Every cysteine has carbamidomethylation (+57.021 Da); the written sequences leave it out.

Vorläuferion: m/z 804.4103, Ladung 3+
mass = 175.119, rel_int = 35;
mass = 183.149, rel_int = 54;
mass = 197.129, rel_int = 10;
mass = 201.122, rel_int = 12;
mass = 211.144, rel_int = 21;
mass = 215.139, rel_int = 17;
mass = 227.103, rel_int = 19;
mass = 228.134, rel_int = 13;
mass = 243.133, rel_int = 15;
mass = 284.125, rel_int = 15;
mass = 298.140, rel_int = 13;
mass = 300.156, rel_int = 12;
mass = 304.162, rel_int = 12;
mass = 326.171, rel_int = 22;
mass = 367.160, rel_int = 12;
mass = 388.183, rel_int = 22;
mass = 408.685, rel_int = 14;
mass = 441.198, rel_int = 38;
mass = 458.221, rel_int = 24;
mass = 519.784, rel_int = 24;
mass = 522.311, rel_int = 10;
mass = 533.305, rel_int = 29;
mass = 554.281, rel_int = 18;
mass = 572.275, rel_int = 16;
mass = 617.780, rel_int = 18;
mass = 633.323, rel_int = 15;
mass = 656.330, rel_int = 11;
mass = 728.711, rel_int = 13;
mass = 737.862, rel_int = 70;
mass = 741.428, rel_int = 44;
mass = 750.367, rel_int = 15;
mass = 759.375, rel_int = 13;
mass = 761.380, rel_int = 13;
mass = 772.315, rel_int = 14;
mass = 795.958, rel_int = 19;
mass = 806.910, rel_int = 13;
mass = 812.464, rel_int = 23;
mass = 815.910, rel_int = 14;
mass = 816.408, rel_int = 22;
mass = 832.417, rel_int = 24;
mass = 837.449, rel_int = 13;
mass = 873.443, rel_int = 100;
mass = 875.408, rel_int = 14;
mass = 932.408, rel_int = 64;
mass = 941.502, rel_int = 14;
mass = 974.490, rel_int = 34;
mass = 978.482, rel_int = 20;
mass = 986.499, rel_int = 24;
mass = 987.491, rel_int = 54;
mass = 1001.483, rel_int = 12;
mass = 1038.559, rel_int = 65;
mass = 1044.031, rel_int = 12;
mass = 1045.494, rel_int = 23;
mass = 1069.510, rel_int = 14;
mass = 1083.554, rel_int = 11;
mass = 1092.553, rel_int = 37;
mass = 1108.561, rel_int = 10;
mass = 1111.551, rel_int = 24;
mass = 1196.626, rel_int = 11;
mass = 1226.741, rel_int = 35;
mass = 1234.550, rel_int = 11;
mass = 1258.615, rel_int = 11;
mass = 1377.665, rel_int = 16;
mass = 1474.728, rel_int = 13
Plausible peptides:
1. AGVPIDDILTSAFHTPAGDGTSLR (90%)
Mods: none
Chemical formula: C105H167N29O36
Protein match: Uncharacterized protein (FRAAL6006, Q0RD43)
Residues: 122-145
Protein's organism: Frankia alni
Observed mass: 2410.209 Da
Identified fragments:
175.12 y1
228.13 b3
326.17 int(PID)
441.20 int(PIDD)
533.31 y5
554.28 int(PIDDI)
656.33 y13-H2O(2+)
750.37 y15-H2O(2+)
759.38 y15(2+)
806.91 y16-H2O(2+)
815.91 y16(2+)
816.41 y16(2+) iso1
873.44 y9
974.49 y10
978.48 y19-H2O(2+)
987.49 y19(2+)
1044.03 y20(2+)
1083.55 y21-H2O(2+)
1092.55 y21(2+)
1111.55 y11
1258.62 y12

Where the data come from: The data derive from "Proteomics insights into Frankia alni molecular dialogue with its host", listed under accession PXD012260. Organism: Frankia alni ACN14a. Experimental condition: strain: ACN14a. The digestion used trypsin. Instrument used: Q Exactive.